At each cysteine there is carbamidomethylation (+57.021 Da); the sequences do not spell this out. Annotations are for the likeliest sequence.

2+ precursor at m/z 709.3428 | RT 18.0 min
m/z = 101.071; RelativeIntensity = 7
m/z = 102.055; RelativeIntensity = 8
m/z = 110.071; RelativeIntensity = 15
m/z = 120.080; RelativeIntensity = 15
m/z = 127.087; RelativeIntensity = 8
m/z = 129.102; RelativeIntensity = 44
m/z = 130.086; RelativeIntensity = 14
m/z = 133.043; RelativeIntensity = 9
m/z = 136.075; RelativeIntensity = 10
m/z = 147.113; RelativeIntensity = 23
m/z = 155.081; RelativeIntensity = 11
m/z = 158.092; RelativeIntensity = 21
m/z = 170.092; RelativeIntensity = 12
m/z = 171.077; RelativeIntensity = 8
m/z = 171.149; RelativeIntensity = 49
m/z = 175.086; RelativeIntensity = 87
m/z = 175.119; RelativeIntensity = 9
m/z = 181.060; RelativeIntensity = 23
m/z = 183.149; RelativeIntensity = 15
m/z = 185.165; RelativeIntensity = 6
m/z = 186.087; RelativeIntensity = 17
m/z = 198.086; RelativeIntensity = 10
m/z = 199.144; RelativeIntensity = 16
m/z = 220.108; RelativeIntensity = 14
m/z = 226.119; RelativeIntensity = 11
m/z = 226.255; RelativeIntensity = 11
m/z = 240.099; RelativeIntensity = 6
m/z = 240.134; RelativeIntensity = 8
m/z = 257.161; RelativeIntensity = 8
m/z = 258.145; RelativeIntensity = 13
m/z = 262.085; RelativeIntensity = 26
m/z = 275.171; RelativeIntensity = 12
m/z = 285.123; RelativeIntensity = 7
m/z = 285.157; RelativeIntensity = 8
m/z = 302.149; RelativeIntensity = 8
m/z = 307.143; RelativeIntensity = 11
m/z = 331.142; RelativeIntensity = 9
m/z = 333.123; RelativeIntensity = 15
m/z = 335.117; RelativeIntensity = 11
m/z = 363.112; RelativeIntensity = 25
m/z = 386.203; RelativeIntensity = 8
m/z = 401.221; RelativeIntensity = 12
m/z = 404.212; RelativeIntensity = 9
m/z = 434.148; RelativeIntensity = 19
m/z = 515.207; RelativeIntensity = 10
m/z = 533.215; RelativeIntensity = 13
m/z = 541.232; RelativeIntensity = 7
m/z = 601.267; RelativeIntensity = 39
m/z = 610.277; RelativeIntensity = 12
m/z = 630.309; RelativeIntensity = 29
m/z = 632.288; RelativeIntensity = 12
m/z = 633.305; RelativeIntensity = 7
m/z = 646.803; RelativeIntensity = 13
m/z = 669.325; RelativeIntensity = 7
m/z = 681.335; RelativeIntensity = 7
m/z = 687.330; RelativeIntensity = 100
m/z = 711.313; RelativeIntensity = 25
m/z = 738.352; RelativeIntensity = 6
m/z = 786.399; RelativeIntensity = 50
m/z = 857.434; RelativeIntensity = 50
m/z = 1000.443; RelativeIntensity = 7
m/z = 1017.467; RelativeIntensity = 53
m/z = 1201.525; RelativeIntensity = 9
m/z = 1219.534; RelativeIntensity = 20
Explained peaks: 147.113: y1, 275.171: y2, 404.212: y3, 630.309: y5, 687.330: y6, 786.399: y7, 857.434: y8, 1017.467: y9, 1219.534: y10, 610.277: y10^2+, 199.144: b2, 401.221: b3, 632.288: b5, 129.102: y1-H2O, 130.086: y1-NH3, 257.161: y2-H2O, 258.145: y2-NH3, 386.203: y3-H2O, 669.325: y6-H2O, 1000.443: y9-NH3, 1201.525: y10-H2O, 601.267: y10-H2O^2+, 171.149: a2, 127.087: int. GP-CO, 155.081: int. GP, 302.149: int. VW[Oxidation], 331.142: int. CAV, 335.117: int. W[Oxidation]C-CO, 363.112: int. W[Oxidation]C, 434.148: int. W[Oxidation]CA, 533.215: int. VW[Oxidation]CA, 101.071: immonium Q, 102.055: immonium E, 133.043: immonium C(cam)
ID: VVW[Oxidation]CAVGPEEQK
Confidence: 0.90
Modifications: oxidation on W3
Molecular formula: C62H96N16O20S
Calculated monoisotopic mass: 1416.6708 Da
Precursor error: +0.2 ppm
Matched intensity: 62%
Backbone bonds with an ion: 9 of 11
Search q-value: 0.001
Stretches of unproven order: P8-E9

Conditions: Proteins were proteolysed with trypsin. Mass spectrometer: Orbitrap Exploris 480.